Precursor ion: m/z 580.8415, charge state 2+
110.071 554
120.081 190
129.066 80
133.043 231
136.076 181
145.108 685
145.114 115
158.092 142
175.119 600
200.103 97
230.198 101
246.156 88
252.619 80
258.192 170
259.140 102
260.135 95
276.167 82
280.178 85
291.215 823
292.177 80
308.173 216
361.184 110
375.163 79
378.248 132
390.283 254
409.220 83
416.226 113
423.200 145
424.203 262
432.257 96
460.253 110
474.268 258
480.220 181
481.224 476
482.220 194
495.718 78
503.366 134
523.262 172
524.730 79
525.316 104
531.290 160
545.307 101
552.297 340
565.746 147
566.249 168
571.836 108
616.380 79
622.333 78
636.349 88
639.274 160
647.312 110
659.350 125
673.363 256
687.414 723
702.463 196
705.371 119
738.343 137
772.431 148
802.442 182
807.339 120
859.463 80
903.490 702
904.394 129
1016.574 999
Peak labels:
m/z 175.119: y1 +R
m/z 276.167: y2 +T
m/z 616.380: y5 +QVL
m/z 687.414: y6 +A
m/z 802.442: y7 +D
m/z 903.490: y8 +T
m/z 258.192: b1 +[+144.1021]-L
m/z 474.268: b3 +TD
m/z 545.307: b4 +A
m/z 673.363: b5 +Q
m/z 772.431: b6 +V
m/z 158.092: y1-17
m/z 259.140: y2-17
m/z 230.198: a1
m/z 571.836: prec-18^2
m/z 145.108: intact tag
Matches:
* [+144.1021]-LTDAQVLTR	confident, 99%
Modified residues: an iTRAQ 4-plex tag on the N-terminus
Chemical formula: C47[13C]3H89N14[15N]O16
Mass error: +0.2 ppm
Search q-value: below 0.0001
Source protein: Replication factor C subunit 2 (Rfc2, Q9WUK4)
Protein positions: 188-196
Species: Mus musculus

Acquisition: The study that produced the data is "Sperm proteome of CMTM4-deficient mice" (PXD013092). Sample origin: Mus musculus. Recorded for this sample: material: sperm; itraq mix: Cmtm4 knockout and wild type. Peptides were produced with trypsin as the protease. Measured on Q Exactive.